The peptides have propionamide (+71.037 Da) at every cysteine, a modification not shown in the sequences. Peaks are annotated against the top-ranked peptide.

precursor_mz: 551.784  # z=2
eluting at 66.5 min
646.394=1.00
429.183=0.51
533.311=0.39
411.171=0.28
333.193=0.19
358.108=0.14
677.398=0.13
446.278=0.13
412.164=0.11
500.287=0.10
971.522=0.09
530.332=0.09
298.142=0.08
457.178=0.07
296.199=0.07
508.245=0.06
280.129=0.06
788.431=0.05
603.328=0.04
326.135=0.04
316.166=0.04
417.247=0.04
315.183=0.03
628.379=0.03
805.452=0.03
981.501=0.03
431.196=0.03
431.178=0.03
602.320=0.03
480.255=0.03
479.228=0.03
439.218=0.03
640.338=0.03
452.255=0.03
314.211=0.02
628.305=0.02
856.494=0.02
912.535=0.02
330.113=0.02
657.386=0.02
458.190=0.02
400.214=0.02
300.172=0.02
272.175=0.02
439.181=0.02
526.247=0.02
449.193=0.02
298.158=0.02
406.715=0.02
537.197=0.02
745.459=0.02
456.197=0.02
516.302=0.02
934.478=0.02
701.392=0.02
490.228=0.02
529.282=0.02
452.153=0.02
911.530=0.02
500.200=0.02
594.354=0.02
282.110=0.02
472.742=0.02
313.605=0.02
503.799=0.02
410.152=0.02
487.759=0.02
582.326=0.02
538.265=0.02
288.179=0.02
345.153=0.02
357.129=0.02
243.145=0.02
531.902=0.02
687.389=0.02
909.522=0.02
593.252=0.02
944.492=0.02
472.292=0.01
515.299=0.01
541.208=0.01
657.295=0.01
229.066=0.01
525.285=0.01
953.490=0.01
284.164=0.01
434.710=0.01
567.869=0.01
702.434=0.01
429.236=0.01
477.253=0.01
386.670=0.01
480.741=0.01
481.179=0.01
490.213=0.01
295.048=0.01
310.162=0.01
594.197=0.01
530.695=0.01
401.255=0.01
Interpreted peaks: 229.066 = b2, 272.175 = int(LW-28), 296.199 = int(ISL-18), 300.172 = int(LW), 314.211 = int(ISL), 315.183 = y2-18, 316.166 = y2-17, 326.135 = int(N[-17.0265]EV), 330.113 = a3, 333.193 = y2, 358.108 = b3, 429.183 = a4, 429.236 = int(EVIS), 439.218 = int(N[-17.0265]EVI), 446.278 = y3, 457.178 = b4, 500.287 = int(ISLW), 515.299 = y4-18, 533.311 = y4, 628.379 = y5-18, 646.394 = y5, 657.295 = b6, 745.459 = y6, 856.494 = y7-18, 971.522 = y8
Top hit: MN[-17.0265]EVISLWK
Estimated confidence: 75%

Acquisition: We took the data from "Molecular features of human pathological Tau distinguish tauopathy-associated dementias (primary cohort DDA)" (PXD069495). Material from Homo sapiens was analysed. Sample details: material: cerebral cortex; clinical group: Alzheimer disease; extract: sarkosyl-insoluble fraction. The protease used was trypsin. For these measurements the instrument was timsTOF Pro.